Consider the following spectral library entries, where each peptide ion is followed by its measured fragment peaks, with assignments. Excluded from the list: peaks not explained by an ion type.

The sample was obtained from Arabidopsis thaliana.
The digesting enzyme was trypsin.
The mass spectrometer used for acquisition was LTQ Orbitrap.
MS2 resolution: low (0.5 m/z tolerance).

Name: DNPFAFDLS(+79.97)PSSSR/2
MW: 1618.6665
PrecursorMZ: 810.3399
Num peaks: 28
457.40 43 b4-NH3
474.07 43 b4
528.17 157 b5-NH3
533.43 619 y5
545.32 95 b5
546.37 46 b5 isotope
646.86 177 y12-H3PO4++
675.19 73 b6-NH3
682.35 117 y6-H2O
692.27 276 b6
693.19 78 b6 isotope
696.08 999 y12++
700.39 436 y6
701.29 67 y6 isotope
715.36 143 y7-H3PO4
761.22 611 p-H3PO4++
789.47 64 b7-H2O
903.41 79 b8-NH3
920.39 196 b8
921.37 77 b8 isotope
928.39 513 y8
929.37 107 y8 isotope
977.42 49 y9-H3PO4
1057.34 52 y9-H2O
1075.49 291 y9
1076.48 171 y9 isotope
1087.62 104 b9
1293.71 48 y11
Estimated confidence: 0.95

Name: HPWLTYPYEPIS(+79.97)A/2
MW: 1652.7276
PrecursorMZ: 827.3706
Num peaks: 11
369.27 191 y4-H3PO4
467.08 312 y4
778.36 519 p-H3PO4++
780.49 221 b6-H2O
798.37 723 b6
856.38 603 y7
895.55 120 b7
1019.32 202 y8
1169.60 61 b9-H2O
1187.45 999 b9
1419.57 45 y11
Estimated confidence: 0.99

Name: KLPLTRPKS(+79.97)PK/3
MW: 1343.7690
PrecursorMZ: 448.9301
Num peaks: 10
244.17 79 y2
411.17 97 y3
416.48 297 p-H3PO4+++
443.11 20 p-H2O+++
502.51 99 b9-H3PO4++
503.44 113 y9-H3PO4++
543.52 188 y9-H2O++
552.51 999 y9++
559.88 66 y10-H3PO4++
609.13 284 y10++
Estimated confidence: 0.99

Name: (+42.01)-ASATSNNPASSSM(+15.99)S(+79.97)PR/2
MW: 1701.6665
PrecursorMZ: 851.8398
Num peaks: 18
373.13 99 b4
439.19 333 y3
575.20 125 y5-H3PO4
586.17 83 y4
665.97 173 y12++
673.33 524 y5
674.40 167 y5 isotope
688.36 335 b7
752.12 198 y14++
760.26 551 y6
795.56 745 y15++
802.81 999 p-H3PO4++
1015.38 471 y9
1016.53 141 y9 isotope
1099.39 92 b12-H2O
1129.49 316 y10
1130.38 142 y10 isotope
1330.51 216 y12
Estimated confidence: 0.95